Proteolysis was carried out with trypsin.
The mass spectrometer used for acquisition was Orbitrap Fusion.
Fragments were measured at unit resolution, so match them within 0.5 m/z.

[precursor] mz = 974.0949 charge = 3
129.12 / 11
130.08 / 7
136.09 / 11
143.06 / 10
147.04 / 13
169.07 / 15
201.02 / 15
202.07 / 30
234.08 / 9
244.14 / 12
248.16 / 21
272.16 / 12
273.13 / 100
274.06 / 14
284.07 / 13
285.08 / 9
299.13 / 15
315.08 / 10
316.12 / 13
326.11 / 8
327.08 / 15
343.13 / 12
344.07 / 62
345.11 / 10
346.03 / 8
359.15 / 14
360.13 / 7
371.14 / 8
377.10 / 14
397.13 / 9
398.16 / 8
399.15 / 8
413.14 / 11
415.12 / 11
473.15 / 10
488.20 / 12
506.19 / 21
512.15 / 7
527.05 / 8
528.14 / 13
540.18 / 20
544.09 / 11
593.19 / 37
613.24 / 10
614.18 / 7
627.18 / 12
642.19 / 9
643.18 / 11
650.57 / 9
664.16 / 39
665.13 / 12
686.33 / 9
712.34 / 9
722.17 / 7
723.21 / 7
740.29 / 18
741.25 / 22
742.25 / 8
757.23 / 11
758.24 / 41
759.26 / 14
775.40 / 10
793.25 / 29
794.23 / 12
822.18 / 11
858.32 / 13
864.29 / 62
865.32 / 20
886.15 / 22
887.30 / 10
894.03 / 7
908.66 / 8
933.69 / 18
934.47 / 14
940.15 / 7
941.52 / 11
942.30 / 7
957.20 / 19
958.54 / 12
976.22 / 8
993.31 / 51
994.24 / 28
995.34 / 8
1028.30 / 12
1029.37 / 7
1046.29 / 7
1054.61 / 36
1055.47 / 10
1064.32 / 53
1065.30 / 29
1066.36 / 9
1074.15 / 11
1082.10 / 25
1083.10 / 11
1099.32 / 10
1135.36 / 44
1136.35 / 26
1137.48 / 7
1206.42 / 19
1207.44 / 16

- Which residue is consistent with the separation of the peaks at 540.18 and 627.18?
  Taking the difference yields 87.00, in agreement with serine (S), residue mass 87.03.

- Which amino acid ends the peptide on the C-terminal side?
  K = lysine.

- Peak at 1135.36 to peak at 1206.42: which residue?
  Observed 71.06, residue mass 71.04, matched to alanine (A).

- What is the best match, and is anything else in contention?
  SNAAPVSMPSLDDDNEAAAAEAEASEETK
Confidence: firm, 99%

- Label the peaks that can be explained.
  y1 147.04
y2 248.16
y3 377.10
y4 506.19
y5 593.19
y6 664.16
y7 793.25
y8 864.29
y9 993.31
y11 1135.36
y12 1206.42
y21++ 1082.10
b2 202.07
b3 273.13
b4 344.07
b6 540.18
b7 627.18
b8 758.24
b16++ 822.18
y10-H2O 1046.29
b4-NH3 327.08
b8-H2O 740.29
b8-NH3 741.25
a5 413.14
a6 512.15
y10 or b22++ 1064.32
y6 isotope 665.13
b8-NH3 isotope 742.25
b8 isotope 759.26
y7 isotope 794.23
y8 isotope 865.32
y9 isotope 994.24
y11 isotope 1136.35
y12 isotope 1207.44

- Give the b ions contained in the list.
  b2, b3, b4, b6, b7, b8 and b16.